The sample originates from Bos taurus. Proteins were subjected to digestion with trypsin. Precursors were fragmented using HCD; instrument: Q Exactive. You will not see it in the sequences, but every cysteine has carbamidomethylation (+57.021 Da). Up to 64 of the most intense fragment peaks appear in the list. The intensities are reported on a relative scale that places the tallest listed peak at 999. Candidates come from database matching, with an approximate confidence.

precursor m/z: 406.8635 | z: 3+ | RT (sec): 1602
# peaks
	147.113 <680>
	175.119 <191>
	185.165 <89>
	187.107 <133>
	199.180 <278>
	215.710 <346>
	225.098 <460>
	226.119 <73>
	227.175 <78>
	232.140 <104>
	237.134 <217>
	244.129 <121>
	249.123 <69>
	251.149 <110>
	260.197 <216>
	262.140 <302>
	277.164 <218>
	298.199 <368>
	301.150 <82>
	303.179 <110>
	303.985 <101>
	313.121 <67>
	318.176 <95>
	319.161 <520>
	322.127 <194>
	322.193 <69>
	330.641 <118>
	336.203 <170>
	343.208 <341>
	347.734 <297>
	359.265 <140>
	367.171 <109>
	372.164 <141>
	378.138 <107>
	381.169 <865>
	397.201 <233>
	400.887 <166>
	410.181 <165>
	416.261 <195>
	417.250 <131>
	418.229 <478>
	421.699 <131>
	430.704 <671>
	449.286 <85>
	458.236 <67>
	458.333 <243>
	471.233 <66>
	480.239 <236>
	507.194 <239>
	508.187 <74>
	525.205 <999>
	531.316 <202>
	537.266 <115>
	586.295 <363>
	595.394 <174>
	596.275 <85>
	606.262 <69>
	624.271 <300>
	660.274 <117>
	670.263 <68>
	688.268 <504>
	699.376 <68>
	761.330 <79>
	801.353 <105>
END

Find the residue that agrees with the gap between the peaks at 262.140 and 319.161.
The gap comes to 57.021. The residue that fits is glycine (G), residue mass 57.021.

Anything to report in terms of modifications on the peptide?
Yes, the peptide has deamidation on N10.

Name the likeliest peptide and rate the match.
  SHGQDYLVGN(deam)K: very high

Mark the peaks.
147.113 y1+
262.140 y2+
319.161 y3+
418.229 y4+
531.316 y5+
225.098 b2+
410.181 b4+
525.205 b5+
688.268 b6+
801.353 b7+
244.129 y2-H2O+
301.150 y3-H2O+
507.194 b5-H2O+
670.263 b6-H2O+
660.274 a6+

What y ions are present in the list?
y1, y2, y3, y4 and y5.

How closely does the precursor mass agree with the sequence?
The m/z should be 406.8632 in theory, so the error is +0.8 ppm.

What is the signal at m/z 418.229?
m/z 418.229, ion y4+, the last 4 residues (VGNK), charge 1+.